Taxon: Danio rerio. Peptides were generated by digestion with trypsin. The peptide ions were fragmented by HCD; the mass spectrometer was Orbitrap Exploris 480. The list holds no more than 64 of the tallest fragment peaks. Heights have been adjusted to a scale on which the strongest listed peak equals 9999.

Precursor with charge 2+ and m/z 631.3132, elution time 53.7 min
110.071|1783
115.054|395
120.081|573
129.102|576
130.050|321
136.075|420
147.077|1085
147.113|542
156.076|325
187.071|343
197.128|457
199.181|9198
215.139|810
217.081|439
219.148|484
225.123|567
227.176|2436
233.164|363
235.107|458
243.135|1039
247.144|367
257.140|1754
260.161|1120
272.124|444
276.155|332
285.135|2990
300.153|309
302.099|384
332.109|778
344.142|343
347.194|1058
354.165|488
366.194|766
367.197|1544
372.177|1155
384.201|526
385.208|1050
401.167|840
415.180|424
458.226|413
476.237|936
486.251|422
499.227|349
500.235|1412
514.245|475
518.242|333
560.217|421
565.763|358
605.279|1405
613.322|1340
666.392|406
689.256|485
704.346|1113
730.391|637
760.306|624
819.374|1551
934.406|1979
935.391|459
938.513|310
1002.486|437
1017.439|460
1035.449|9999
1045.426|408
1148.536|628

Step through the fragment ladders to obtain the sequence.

In neutral form, the 2+ precursor at m/z 631.3132 has a mass of 1260.612 Da.

y ions read from the C-terminal end; the starting point is water plus a proton (19.018):
y1 147.113: +128.095 = K
y2 276.155: +129.042 = E
y3 347.194: +71.039 = A
y4 476.237: +129.043 = E
y5 605.279: +129.042 = E
y6 704.346: +99.067 = V
y7 819.374: +115.028 = D
y8 934.406: +115.032 = D
y9 1035.449: +101.043 = T
y10 1148.536: +113.087 = L/I
Going from the last y ion to the whole peptide (MH+): 113.08 = L/I

The peptide comes out as LITDDVEEAEK, calculated mass 1260.609 Da. Caveat: nothing in these steps tells L from I.

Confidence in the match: 99%
Explained peaks: 147.11 (y1); 276.16 (y2); 347.19 (y3); 476.24 (y4); 605.28 (y5); 704.35 (y6); 819.37 (y7); 934.41 (y8); 1035.45 (y9); 1148.54 (y10); 227.18 (b2); 129.10 (y1-H2O); 458.23 (y4-H2O); 1017.44 (y9-H2O); 565.76 (y10-H2O²⁺); 199.18 (a2); 197.13 (internal IT-H2O); 215.14 (internal IT); 217.08 (internal TD); 332.11 (internal TDD)